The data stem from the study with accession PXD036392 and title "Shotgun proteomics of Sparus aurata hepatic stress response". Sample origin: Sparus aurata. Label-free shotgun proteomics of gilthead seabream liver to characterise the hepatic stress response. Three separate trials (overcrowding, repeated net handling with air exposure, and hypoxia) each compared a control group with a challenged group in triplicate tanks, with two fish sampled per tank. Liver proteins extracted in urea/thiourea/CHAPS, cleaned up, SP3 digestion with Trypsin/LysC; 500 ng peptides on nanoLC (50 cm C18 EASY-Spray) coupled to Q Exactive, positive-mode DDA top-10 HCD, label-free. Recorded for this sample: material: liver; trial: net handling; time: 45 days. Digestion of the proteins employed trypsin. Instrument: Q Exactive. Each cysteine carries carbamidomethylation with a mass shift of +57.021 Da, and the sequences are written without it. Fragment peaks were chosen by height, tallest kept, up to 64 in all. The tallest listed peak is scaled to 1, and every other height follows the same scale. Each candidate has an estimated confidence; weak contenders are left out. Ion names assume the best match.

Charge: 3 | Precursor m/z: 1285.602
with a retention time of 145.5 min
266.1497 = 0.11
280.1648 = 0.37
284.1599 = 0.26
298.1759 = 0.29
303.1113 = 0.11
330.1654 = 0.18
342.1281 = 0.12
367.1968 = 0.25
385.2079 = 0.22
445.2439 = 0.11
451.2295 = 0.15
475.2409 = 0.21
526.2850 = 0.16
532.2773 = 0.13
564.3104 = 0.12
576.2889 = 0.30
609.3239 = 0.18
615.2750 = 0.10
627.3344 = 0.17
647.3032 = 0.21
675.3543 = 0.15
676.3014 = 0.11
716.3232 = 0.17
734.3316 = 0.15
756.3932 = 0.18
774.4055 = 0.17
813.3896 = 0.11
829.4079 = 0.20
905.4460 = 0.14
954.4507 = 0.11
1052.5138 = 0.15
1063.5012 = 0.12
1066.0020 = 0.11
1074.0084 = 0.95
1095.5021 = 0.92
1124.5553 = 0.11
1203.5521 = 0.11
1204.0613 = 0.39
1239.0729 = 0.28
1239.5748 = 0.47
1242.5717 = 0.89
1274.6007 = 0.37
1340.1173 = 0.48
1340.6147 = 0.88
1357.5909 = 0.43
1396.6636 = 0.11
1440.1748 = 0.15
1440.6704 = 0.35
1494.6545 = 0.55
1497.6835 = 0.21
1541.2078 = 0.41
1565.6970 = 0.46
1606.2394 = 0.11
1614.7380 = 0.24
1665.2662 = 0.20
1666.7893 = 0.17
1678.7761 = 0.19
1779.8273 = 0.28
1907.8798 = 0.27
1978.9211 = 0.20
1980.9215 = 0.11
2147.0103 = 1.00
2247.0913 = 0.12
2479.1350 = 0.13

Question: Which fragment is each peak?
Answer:
y4+	475.2409
y5+ +T	576.2889
y6+ +V	675.3543
y9+ +PCY	1095.5021
y10+ +F	1242.5717
y11+ +D	1357.5909
y12+ +H	1494.6545
y13+ +A	1565.6970
y14+ +L	1678.7761
y15+ +T	1779.8273
y17+ +GA	1907.8798
y17++	954.4507
y18+ +A	1978.9211
y20+ +PA	2147.0103
y20++	1074.0084
y22++ +CV	1203.5521
y23++ +A	1239.0729
y24++ +A	1274.6007
y25++ +M	1340.1173
y26++ +I	1396.6636
y27++ +S	1440.1748
y28++ +D	1497.6835
y29++ +S	1541.2078
y30++ +F	1614.7380
y31++ +T	1665.2662
b3+ +LES	330.1654
b5+ +PV	526.2850
b6+ +T	627.3344
b7+ +F	774.4055
b10+ +SDS	1063.5012
y30-NH3++	1606.2394
b6-H2O+	609.3239
b7-H2O+	756.3932
internal-SPV-H2O	266.1497
internal-PVT-H2O	280.1648
internal-SPV	284.1599
internal-PVT	298.1759
internal-AAC	303.1113
internal-SPVT	385.2079
internal-PVTF	445.2439
internal-PVTFS	532.2773
internal-PVTFSD	647.3032
y23++ M+1	1239.5748
y25++ M+1	1340.6147
y27++ M+1	1440.6704

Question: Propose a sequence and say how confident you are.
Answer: LESPVTFSDSIMAACVPAAGATLAHDFPCYVTGWGR [99%]

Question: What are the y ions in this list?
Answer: y4, y5, y6, y9, y10, y11, y12, y13, y14, y15, y17, y18, y20, y22, y23, y24, y25, y26, y27, y28, y29, y30 and y31.

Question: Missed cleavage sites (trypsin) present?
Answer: There are none.